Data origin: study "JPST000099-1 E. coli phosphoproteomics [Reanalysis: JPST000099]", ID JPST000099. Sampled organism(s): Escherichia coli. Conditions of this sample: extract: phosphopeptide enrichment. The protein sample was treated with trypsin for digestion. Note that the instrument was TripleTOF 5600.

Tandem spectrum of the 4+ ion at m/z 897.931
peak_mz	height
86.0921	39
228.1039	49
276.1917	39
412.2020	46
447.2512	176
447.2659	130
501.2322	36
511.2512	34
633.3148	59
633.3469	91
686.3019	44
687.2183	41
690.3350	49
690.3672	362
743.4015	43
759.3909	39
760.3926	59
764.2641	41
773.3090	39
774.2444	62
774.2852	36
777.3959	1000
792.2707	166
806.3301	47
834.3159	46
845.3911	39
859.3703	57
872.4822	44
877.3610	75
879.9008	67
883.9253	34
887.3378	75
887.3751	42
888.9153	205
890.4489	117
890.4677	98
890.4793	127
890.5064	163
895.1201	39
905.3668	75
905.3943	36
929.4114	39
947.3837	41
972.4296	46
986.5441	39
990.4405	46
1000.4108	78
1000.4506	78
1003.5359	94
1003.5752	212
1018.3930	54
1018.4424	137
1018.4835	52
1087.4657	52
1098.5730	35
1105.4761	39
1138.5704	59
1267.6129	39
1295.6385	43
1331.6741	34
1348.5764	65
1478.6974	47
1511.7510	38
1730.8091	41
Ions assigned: nothing assigned
Sequences that fit: no confident match
Neutral mass: 3587.695 Da